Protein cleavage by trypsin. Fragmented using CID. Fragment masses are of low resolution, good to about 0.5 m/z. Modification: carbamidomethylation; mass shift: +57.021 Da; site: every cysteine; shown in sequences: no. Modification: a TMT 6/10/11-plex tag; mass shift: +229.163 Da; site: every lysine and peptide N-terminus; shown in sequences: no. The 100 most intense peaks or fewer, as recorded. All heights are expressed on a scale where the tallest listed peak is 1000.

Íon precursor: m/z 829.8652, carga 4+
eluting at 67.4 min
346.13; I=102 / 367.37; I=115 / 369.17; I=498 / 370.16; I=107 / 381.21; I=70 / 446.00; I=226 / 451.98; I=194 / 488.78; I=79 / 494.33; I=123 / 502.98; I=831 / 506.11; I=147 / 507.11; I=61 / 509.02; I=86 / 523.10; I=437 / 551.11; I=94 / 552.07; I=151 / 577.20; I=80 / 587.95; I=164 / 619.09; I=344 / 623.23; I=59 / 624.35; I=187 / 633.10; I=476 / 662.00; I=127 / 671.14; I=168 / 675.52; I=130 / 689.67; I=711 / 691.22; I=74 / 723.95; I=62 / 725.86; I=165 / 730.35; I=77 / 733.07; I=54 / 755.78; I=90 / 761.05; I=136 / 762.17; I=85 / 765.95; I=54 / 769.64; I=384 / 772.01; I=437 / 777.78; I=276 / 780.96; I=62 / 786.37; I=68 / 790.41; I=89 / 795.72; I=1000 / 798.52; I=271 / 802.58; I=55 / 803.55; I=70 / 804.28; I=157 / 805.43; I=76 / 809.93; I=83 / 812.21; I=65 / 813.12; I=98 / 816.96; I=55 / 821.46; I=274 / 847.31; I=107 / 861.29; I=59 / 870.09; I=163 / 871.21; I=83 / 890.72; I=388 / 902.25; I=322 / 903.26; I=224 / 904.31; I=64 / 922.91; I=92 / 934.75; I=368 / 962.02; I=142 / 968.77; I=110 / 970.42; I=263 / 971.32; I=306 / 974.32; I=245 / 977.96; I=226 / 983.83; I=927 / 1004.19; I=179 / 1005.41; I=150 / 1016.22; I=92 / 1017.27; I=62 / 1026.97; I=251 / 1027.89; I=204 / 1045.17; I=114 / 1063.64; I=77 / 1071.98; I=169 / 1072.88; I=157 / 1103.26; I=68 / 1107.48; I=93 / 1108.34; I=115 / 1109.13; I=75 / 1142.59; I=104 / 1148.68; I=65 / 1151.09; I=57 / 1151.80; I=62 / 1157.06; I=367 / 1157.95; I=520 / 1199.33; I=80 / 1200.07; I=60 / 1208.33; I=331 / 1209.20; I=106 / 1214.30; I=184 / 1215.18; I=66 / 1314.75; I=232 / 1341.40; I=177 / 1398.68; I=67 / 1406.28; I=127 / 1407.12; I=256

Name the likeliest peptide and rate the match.
FCSHENPYLCSNECDASNPDLAHPPR (prob. 99%)

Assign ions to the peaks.
369.17  y3
370.16  y3 M+1
381.21  b4++
446.00  b5++
451.98  y8++
502.98  b6++
506.11  y4
507.11  y4 M+1
577.20  y5
624.35  b3
633.10  b8++
689.67  b9++
769.64  b10++
772.01  y20+++
780.96  y14-H2O++
809.93  y21+++
813.12  b11++
870.09  b12++
890.72  y16++
902.25  y8
903.26  y8 M+1
934.75  b13++
970.42  y17++
1026.97  y18++
1071.98  b15++
1107.48  b16++
1108.34  y19++
1151.09  b17++
1157.06  y20++
1208.33  b18++
1214.30  y21++
1406.28  b22++

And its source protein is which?
Netrin-G2 (Ntng2, Q8R4F1), residues 68 to 93.